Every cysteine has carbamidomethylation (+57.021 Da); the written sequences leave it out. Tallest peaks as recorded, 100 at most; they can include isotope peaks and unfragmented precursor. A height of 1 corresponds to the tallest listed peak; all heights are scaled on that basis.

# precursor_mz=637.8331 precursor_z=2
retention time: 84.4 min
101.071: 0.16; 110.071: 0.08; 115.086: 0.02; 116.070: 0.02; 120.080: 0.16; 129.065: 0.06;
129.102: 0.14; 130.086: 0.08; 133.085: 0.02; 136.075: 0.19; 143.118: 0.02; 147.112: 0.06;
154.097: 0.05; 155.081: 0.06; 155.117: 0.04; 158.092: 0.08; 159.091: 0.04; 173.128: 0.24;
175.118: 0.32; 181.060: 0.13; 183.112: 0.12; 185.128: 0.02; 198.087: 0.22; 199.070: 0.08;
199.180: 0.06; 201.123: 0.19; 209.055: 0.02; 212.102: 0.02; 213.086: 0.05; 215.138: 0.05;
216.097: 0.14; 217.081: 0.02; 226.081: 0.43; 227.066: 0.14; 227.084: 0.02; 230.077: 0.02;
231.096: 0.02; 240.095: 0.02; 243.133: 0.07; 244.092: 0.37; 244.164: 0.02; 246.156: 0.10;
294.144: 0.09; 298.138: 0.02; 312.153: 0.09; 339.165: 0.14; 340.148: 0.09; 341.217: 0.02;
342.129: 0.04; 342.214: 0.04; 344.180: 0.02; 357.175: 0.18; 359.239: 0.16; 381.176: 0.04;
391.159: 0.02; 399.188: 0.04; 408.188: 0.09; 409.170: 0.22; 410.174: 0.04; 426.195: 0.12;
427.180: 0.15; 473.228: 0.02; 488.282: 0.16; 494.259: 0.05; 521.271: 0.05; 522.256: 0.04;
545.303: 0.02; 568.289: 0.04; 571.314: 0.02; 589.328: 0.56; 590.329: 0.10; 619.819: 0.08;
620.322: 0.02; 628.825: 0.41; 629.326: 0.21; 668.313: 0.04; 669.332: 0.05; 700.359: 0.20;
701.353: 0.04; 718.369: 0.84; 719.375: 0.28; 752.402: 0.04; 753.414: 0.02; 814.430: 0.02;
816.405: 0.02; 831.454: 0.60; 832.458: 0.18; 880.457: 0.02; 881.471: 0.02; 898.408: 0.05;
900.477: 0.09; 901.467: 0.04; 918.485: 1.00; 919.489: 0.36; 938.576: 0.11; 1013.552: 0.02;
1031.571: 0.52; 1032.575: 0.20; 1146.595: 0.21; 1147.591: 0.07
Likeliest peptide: QDLSLETELAR
Match probability: 0.99
Close rivals: nothing close
Chemical formula: C53H91N15O21
Mass error: +0.2 ppm
Precursor neutral mass: 1273.652 Da
Annotated peaks: 175.118: y1; 246.156: y2; 359.239: y3; 488.282: y4; 589.328: y5; 718.369: y6; 831.454: y7; 918.485: y8; 1031.571: y9; 1146.595: y10; 244.092: b2; 357.175: b3; 158.092: y1-NH3; 342.214: y3-NH3; 571.314: y5-H2O; 700.359: y6-H2O; 814.430: y7-NH3; 900.477: y8-H2O; 901.467: y8-NH3; 1013.552: y9-H2O; 226.081: b2-H2O; 227.066: b2-NH3; 339.165: b3-H2O; 340.148: b3-NH3; 426.195: b4-H2O; 427.180: b4-NH3; 898.408: b8-H2O; 101.071: a1; 216.097: a2; 628.825: precursor-H2O++; 173.128: internal LS-CO; 183.112: internal LS-H2O; 185.128: internal LA; 201.123: internal LS; 213.086: internal ET-H2O; 215.138: internal LE-CO; 231.096: internal ET; 243.133: internal LE; 344.180: internal LET; 227.084: b2-H2O iso1; 590.329: y5 iso1; 629.326: precursor-H2O++ iso1; 719.375: y6 iso1; 832.458: y7 iso1; 919.489: y8 iso1; 1032.575: y9 iso1; 1147.591: y10 iso1

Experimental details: The material is from Mytilus edulis. The sample: material: digestive gland mitochondria; extract: phosphoprotein enrichment; treatment: hypoxia-reoxygenation (10 min anoxia, 15 min reoxygenation). The protease here was trypsin. Acquisition instrument: Q Exactive.